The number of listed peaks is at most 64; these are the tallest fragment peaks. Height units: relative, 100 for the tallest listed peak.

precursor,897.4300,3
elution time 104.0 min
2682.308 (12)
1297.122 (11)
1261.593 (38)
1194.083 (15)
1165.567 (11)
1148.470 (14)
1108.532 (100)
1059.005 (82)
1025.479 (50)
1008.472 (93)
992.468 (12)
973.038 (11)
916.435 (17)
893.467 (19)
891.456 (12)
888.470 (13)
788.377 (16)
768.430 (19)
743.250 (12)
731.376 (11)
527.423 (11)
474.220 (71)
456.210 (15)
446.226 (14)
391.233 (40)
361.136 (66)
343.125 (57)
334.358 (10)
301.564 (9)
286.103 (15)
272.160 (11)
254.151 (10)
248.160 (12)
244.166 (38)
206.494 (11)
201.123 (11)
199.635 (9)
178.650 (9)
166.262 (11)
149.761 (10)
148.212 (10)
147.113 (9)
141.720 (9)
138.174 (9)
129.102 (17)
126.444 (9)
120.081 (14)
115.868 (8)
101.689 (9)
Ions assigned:
147.113  y1 +K
244.166  y2 +P
391.233  y3 +F
1025.479  y9
1261.593  y11 +HV
916.435  y16++
1008.472  y18++ +PS
1059.005  y19++ +T
1108.532  y20++ +V
361.136  b4
474.220  b5 +I
129.102  y1-H2O
286.103  b3-H2O
343.125  b4-H2O
456.210  b5-H2O
446.226  a5
201.123  VT internal
254.151  TGI-H2O internal
272.160  TGI internal
120.081  F immonium
Proposed peptide: DSTGIVTPSGTFHQHVPAGYMDFPK via the M+1 peak (confidence 90%)
Elemental formula: C121H177N31O37S; Matched intensity: 70%; Source protein: Ankyrin repeat domain-containing protein 17 (ANKRD17, O75179); Residues: 2503-2527; Organism: Homo sapiens; Residues whose order the peaks leave open: D1-G4, P8-S9, G10-Q14, H15-V16, P17-D22

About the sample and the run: The sample was sourced from Homo sapiens. K562 nuclei, UV-crosslinked (0.4 J/cm2) or not; serial poly(A) capture, RNase digestion; trypsin; direct injection or SAX pH fractions (or SCX for nuclear/cytoplasmic proteomes); nanoLC C18 180 min, Q Exactive Plus, DDA top12. Recorded for this sample: strain: K562; material: cytoplasmic fraction; extract: total protein; method: nanoLC-MS/MS Q Exactive Plus, data-dependent. Cleaved with trypsin. Fragmentation technique: HCD.